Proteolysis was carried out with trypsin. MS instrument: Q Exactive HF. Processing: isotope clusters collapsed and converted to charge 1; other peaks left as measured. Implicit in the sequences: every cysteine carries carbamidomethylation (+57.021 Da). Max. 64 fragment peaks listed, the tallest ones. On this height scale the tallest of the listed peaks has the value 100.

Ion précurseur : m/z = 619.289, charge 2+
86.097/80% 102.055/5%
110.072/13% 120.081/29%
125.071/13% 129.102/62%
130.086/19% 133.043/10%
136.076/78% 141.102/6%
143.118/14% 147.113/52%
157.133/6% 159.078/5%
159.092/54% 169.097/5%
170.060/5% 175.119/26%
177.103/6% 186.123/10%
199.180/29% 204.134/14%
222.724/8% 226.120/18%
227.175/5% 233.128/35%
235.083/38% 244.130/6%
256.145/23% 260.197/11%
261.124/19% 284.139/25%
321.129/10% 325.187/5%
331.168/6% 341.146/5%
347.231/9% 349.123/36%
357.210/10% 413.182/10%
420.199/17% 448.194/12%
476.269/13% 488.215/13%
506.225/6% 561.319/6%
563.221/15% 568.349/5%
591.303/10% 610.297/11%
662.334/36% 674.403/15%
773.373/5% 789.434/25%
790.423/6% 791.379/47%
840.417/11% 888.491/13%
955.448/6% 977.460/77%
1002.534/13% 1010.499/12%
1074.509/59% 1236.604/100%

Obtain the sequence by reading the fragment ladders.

The precursor sits at m/z 619.289 with charge 2+, so the neutral mass is 1236.563 Da.

y-ion ladder, read starting at the C-terminus, from H2O plus a proton (19.018):
y1 147.113: +128.095 = K
y2 260.197: +113.084 = L/I
y3 347.231: +87.034 = S
y4 476.269: +129.038 = E
y5 591.303: +115.034 = D
y6 662.334: +71.031 = A
y7 791.379: +129.045 = E
y8 977.460: +186.081 = W
y9 1074.509: +97.049 = P
Last y -> MH+ (whole peptide): 163.06 = Y

The matched sequence, YPWEADESLK, has a theoretical mass of 1236.566 Da. The steps do not tell L from I, so the letters chosen there are not shown by the ladders.

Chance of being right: 99%
Marked peaks: [(86.097, "L/I immonium"), (136.076, "Y immonium"), (977.460, "y8"), (129.102, "y1-18"), (1074.509, "y9"), (159.092, "W immonium"), (147.113, "y1"), (791.379, "y7"), (662.334, "y6"), (233.128, "a2"), (284.139, "int PW"), (256.145, "int PW-28"), (130.086, "y1-17"), (261.124, "b2"), (476.269, "y4"), (260.197, "y2"), (591.303, "y5"), (413.182, "int PWE"), (347.231, "y3"), (773.373, "y7-18"), (102.055, "E immonium")]